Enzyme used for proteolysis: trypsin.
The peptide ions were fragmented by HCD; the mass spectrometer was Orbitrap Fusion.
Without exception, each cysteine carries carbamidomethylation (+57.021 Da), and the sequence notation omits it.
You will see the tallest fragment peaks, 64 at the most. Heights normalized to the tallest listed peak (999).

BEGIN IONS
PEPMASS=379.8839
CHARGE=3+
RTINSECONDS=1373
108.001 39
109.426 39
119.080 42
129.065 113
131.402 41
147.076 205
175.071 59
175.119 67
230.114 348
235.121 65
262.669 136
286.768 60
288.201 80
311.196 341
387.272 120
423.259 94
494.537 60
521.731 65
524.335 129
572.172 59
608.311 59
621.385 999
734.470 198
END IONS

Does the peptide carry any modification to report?
None.

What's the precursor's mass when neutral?
That works out to 1136.630 Da: (m/z − 1.00728) × 3.

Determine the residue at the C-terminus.
R, arginine.

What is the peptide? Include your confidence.
SSTQIPHVLR - secure

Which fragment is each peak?
621.385 → y5
230.114 → int TQ
311.196 → y5^2
147.076 → a2
734.470 → y6
262.669 → y4^2
524.335 → y4
387.272 → y3
423.259 → y7-NH3^2
288.201 → y2
175.119 → y1
235.121 → int PH
175.071 → b2